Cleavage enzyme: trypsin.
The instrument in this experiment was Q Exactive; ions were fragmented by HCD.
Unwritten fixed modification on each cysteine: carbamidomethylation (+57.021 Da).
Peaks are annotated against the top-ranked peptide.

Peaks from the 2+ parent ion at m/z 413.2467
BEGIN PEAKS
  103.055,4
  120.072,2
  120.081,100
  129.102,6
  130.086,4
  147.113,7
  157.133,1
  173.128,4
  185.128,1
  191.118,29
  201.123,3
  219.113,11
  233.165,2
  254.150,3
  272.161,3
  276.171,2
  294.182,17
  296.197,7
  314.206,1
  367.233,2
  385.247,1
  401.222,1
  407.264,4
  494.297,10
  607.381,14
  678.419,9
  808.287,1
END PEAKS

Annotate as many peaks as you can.
147.113 -> y1 +K | 294.182 -> y2 +F | 407.264 -> y3 +L | 494.297 -> y4 +S | 607.381 -> y5 +L | 678.419 -> y6 +A | 219.113 -> b2 +FA | 129.102 -> y1-H2O | 130.086 -> y1-NH3 | 276.171 -> y2-H2O | 401.222 -> b4-H2O | 191.118 -> a2 | 157.133 -> AL-CO internal | 173.128 -> LS-CO internal | 185.128 -> AL internal | 201.123 -> LS internal | 254.150 -> ALS-H2O internal | 272.161 -> ALS internal | 296.197 -> LSL-H2O internal | 314.206 -> LSL internal | 385.247 -> ALSL internal | 120.081 -> imm. F

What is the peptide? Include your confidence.
- FALSLFK - 99%

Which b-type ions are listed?
b2.

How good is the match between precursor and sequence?
Calc. m/z 413.2471, error -0.9 ppm.

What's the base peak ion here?
The annotation at m/z 120.081 is imm. F, which stands for the immonium ion of phenylalanine.